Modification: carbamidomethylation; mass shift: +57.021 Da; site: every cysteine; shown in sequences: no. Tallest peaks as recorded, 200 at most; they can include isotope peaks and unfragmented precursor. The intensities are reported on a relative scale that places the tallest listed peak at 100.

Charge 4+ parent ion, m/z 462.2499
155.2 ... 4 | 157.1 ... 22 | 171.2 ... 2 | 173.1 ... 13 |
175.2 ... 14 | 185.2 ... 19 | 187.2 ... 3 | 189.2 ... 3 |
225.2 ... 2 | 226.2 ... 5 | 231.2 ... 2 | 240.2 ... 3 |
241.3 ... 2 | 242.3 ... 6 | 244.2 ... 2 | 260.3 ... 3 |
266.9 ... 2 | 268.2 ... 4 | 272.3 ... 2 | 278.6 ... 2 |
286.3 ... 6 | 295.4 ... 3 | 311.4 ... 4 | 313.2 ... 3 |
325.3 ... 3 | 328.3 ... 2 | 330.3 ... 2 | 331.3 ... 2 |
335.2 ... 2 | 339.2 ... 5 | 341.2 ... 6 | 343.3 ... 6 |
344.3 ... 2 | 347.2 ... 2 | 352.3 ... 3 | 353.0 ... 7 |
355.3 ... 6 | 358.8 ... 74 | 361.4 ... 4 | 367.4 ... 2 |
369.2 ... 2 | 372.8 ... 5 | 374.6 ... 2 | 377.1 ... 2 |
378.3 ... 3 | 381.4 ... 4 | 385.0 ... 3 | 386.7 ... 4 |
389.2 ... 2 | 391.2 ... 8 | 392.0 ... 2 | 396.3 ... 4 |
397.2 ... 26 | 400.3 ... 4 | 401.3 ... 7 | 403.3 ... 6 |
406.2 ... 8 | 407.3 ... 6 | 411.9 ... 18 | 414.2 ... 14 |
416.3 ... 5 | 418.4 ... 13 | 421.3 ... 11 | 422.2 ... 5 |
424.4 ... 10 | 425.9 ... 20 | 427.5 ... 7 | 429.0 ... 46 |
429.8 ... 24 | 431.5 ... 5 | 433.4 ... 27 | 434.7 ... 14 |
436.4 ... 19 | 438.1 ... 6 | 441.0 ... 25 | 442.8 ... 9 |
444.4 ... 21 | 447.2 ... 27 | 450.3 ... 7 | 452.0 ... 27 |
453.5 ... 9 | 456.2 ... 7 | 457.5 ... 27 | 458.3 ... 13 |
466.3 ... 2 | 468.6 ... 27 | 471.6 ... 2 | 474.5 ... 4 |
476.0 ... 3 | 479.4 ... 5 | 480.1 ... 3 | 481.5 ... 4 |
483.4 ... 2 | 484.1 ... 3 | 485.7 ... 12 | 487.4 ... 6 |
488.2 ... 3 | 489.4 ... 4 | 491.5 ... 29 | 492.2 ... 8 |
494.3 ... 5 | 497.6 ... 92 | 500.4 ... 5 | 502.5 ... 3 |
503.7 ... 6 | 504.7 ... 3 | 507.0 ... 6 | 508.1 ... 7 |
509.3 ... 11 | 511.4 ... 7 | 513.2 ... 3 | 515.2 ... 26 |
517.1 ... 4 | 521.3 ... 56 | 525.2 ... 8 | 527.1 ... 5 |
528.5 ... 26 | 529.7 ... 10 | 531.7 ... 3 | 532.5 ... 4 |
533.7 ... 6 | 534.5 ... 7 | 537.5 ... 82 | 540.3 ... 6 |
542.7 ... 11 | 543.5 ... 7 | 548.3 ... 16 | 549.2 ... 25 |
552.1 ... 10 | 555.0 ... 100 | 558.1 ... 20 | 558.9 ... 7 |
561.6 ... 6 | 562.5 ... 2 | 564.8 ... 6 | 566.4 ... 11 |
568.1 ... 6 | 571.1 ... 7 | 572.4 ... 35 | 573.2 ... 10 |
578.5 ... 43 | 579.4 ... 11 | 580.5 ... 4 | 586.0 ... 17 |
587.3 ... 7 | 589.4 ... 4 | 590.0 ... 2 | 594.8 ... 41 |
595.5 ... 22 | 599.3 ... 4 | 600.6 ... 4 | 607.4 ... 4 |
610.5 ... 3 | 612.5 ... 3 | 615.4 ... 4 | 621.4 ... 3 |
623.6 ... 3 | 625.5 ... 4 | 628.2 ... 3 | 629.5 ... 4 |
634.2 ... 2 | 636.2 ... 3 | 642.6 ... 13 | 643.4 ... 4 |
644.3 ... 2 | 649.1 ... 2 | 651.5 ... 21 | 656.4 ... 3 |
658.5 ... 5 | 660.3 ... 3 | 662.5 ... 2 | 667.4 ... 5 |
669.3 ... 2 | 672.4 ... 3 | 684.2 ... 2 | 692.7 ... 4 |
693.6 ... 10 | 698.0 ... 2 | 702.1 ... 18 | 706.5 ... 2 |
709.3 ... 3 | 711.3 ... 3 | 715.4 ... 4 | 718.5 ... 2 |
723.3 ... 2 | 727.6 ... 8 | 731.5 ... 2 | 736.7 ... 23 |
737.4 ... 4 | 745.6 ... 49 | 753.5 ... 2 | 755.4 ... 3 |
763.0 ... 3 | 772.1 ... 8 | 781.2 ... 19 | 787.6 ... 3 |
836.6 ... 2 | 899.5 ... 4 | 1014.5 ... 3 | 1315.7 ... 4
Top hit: LATASTIDHARHGSPRR (firm)
Molecular formula: C76H128N30O24
Mass error: -0.7 ppm
Share of listed intensity explained: 42%
From protein: Myelin basic protein (MBP, A0ABM5GB13)
Position in protein: 149-165
Neutral mass: 1844.970 Da
Order taken from the database: H9-A10, S14-R16
Identified fragments: y15 3+ at 555.0, y13 3+ at 497.6, y9 2+ at 537.5, y9 3+ at 358.8, y14 3+ at 521.3, y13 2+ at 745.6, y16 3+ at 578.5, y10 2+ at 594.8, y5 at 572.4, y12 3+ or y8 2+ at 468.6, y7 2+ at 433.4, y4 at 515.2, y10 3+ at 397.2, a2 or y1-H2O at 157.1, y11 2+ at 651.5, b16 3+ at 558.1, b12 3+ at 425.9, b2 at 185.2, y14 2+ at 781.2, y12 2+ at 702.1, y11 3+ at 434.7, y1 at 175.2, b7 at 658.5, y6 at 709.3

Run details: Taxon: Pogona vitticeps. Protein cleavage by trypsin. Data acquired on Orbitrap Fusion Lumos. Expect fragment mass errors of up to 0.5 m/z.